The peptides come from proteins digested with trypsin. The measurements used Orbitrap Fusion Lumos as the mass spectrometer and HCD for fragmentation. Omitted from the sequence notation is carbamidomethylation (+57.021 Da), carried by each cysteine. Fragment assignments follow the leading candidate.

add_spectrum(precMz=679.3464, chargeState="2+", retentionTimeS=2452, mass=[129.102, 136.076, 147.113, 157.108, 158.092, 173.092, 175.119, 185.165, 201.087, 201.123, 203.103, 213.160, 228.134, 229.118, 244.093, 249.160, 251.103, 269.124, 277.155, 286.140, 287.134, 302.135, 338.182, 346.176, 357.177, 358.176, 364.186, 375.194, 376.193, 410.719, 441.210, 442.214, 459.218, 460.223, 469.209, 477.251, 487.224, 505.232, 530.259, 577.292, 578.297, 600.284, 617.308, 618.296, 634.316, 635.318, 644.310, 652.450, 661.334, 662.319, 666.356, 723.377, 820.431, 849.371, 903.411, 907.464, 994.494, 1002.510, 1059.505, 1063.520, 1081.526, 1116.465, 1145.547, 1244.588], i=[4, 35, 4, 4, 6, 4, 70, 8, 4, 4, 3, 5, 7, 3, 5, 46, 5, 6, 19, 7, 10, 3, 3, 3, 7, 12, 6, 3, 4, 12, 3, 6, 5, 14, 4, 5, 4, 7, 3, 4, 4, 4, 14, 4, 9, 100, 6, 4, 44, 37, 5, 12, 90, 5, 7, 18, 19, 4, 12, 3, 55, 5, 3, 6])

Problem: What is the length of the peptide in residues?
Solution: A total of 13 residues.

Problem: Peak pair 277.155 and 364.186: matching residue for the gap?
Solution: Here the gap is 87.031, a match for serine (S) with its residue mass of 87.032.

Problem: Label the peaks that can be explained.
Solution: 136.08 imm(Y), 157.11 y1-H2O+, 158.09 y1-NH3+, 175.12 y1+, 201.12 int VT, 249.16 a2+, 251.10 int YS, 277.16 b2+, 346.18 b3-H2O+, 364.19 b3+, 410.72 y8++, 666.36 y6+, 723.38 y7+, 820.43 y8+, 907.46 y9+, 994.49 y10+, 1063.52 y11-H2O+, 1081.53 y11+, 1244.59 y12+

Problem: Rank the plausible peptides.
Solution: LYSSSPGGAYVTR
Conf.: 0.90
Next best: none

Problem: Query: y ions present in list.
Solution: y1, y6, y7, y8, y9, y10, y11 and y12.